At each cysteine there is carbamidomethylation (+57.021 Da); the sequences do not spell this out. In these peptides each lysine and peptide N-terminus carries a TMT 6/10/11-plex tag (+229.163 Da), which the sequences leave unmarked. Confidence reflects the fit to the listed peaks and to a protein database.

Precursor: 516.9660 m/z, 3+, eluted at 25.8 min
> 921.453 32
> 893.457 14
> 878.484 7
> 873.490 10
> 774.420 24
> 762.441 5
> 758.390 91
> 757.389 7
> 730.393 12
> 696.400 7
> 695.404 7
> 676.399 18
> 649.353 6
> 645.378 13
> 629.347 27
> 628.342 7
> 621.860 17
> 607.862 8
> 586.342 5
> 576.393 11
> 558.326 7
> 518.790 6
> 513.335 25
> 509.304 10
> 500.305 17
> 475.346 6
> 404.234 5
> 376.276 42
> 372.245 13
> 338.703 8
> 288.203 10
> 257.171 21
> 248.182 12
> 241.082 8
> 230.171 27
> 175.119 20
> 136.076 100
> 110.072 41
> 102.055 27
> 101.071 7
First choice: SSLQEVYHK
Confidence: 99%
Modifications: only the fixed ones; Molecular formula: C64[13C]8H115N15[15N]2O20; Mass error: +3.1 ppm; Share of listed intensity explained: 51%; Protein's organism: Rattus norvegicus; Precursor neutral mass: 1547.876 Da; Order not fixed by the main ion series: S1-S2, L3-Q4
Fragment annotation:
* 101.071 = Q immonium
* 102.055 = E immonium
* 110.072 = H immonium
* 136.076 = Y immonium
* 230.171 = whole tag
* 257.171 = y_2++
* 338.703 = y_3++
* 376.276 = y_1
* 404.234 = b_2
* 513.335 = y_2
* 645.378 = b_4
* 676.399 = y_3
* 757.389 = b_5-NH3
* 774.420 = b_5
* 873.490 = b_6

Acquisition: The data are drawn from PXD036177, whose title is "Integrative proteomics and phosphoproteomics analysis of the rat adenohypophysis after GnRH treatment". Origin (species): Rattus norvegicus. Protein digestion was performed with trypsin. Mass spectrometer Q Exactive HF, fragmentation HCD.